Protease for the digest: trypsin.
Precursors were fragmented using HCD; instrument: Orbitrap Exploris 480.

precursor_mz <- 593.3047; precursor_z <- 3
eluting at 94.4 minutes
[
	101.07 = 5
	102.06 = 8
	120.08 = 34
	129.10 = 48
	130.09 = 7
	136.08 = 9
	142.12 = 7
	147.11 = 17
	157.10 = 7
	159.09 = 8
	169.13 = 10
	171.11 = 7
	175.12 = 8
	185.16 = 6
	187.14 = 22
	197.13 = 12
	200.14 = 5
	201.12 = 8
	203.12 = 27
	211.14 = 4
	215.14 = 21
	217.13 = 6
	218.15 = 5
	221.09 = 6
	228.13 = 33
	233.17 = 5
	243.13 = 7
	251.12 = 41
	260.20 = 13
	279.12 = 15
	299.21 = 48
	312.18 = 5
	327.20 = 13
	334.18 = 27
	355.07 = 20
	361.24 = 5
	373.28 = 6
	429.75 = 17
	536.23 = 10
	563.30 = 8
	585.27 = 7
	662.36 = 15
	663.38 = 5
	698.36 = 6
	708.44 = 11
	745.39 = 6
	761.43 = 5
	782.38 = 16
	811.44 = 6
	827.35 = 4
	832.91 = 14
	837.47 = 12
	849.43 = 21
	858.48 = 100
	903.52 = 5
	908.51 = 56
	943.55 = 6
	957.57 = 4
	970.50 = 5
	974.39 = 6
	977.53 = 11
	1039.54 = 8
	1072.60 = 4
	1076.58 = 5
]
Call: LTDADWVKPYEELAK
Certainty: confident
Lower-ranked matches: none
Modifications: none; Molecular formula: C82H124N18O26; Calculated mass: 1776.8934 Da; Intensity explained: 25%; Cleavages seen: 6 of 14; Observed mass: 1776.892 Da; Residues whose order the peaks leave open: D3-V7, P9-L13
Interpreted peaks:
y1-18	129.10
a2	187.14
y7	849.43
b2	215.14
y1	147.11
y13^2	782.38
y14^2	832.91
b2-18	197.13
y8	977.53
Imm-Y	136.08
Imm-W	159.09
Imm-E	102.06
y2-17	201.12
y1-17	130.09
y2	218.15
y2-18	200.14
Probable co-eluting peptide: LGGVPVVMLSGR (2+, m/z 592.85): b2 171.11, y1 175.12, b3 228.13, b4 327.20, y5 563.30, y6 662.36, y7 761.43, y8 858.48